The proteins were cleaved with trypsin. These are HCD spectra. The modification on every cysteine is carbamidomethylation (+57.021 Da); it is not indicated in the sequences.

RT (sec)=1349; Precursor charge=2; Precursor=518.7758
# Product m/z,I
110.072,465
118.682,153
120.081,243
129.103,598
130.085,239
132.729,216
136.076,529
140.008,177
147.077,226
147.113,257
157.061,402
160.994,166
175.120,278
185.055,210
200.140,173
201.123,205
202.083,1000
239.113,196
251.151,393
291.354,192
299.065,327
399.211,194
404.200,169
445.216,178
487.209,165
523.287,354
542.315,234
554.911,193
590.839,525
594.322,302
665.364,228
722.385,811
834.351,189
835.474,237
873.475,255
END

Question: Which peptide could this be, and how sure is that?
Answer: SNLGAAFGTAK
Conf.: 0.99
Next best: none

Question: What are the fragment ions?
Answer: 202.08 = b2 | 722.39 = y8 | 129.10 = y1-H2O | 523.29 = y5 | 594.32 = y6 | 147.11 = y1 | 120.08 = immonium F | 130.09 = y1-NH3 | 835.47 = y9 | 665.36 = y7 | 185.06 = b2-NH3 | 201.12 = y2-NH3 | 200.14 = y2-H2O

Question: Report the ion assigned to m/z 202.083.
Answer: That's b2 at m/z 202.083, in other words the first 2 residues (SN), charge 1+.